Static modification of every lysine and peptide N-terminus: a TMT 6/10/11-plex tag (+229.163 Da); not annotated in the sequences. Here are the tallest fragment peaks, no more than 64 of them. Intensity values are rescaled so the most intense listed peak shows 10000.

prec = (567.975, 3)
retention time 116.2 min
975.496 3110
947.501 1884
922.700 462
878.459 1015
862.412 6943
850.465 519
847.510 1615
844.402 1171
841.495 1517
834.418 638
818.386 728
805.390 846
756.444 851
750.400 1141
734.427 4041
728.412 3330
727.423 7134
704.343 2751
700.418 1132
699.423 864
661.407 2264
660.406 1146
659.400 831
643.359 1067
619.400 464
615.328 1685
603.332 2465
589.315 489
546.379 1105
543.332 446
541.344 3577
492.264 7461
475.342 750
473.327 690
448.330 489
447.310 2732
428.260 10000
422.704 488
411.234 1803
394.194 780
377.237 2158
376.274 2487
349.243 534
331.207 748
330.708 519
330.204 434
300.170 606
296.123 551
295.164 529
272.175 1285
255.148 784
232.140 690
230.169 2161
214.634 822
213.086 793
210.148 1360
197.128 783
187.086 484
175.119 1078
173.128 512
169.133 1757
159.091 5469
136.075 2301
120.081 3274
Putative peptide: FDPDTGIWLPVGR 0.99
Explained intensity: 61%
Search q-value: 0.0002
Protein: Bent, isoform F (bt, D1YSG0)
Protein positions: 4524-4536
Protein's organism: Drosophila melanogaster
Measured neutral mass: 1700.903 Da
Interpreted peaks:
* 120.081 = imm(F)
* 159.091 = imm(W)
* 169.133 = int(PV-CO)
* 175.119 = y1+
* 197.128 = int(PV)
* 213.086 = int(DP)
* 214.634 = y4++
* 230.169 = intact tag
* 232.140 = y2+
* 272.175 = int(IW-CO)
* 300.170 = int(IW)
* 331.207 = y3+
* 349.243 = a1+
* 377.237 = b1+
* 411.234 = y4-NH3+
* 428.260 = y4+
* 492.264 = b2+
* 541.344 = y5+
* 589.315 = b3+
* 704.343 = b4+
* 727.423 = y6+
* 805.390 = b5+
* 834.418 = a6+
* 844.402 = b6-H2O+
* 862.412 = b6+
* 947.501 = a7+
* 975.496 = b7+

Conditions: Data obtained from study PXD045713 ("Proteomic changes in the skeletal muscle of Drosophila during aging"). In terms of species, the sample is from Drosophila melanogaster. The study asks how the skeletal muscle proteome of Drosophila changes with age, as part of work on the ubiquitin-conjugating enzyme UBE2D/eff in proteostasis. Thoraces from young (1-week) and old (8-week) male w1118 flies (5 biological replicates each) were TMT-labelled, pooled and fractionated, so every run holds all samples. Sample details: run type: fraction series; strain: w1118; material: thorax (skeletal muscle), male; mixed conditions: age 1 week and 8 weeks; fraction: 2. Cleaved with trypsin. Fragmentation was carried out by HCD, with Orbitrap Fusion as the instrument.